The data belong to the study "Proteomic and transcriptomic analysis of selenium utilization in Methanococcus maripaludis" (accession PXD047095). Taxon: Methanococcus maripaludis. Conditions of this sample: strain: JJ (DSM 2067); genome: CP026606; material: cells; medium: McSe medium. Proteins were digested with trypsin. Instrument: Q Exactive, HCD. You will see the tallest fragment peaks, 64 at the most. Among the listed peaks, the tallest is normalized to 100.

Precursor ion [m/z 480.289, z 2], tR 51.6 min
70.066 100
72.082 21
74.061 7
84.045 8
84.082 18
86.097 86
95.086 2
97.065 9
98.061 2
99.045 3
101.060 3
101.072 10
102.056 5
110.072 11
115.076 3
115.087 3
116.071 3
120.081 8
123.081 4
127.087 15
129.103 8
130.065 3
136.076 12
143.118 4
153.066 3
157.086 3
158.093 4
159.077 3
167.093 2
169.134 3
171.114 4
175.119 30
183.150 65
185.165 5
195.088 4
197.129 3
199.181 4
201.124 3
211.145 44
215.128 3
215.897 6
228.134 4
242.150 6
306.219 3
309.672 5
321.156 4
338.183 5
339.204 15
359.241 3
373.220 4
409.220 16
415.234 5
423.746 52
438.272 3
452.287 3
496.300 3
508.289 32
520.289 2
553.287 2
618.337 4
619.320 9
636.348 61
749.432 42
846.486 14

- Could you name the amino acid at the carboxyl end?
  R (arginine).

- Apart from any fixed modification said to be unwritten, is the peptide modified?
  Negative.

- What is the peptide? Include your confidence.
  LPLQVAYR (prob. 99%)

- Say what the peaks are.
  70.066 immonium P, 86.097 immonium L/I, 183.150 a2, 636.348 y5, 423.746 y7(2+), 211.145 b2, 749.432 y6, 508.289 y4, 175.119 y1, 72.082 immonium V, 409.220 y3, 339.204 int. PLQ, 846.486 y7, 136.076 immonium Y, 101.072 immonium Q, 619.320 y5-17, 84.045 immonium Q-17, 242.150 int. LQ, 338.183 y2, 415.234 y7-17(2+), 158.093 y1-17, 321.156 y2-17, 171.114 int. VA, 228.134 int. QV, 143.118 int. VA-28, 438.272 int. PLQV, 306.219 b3-18, 452.287 b4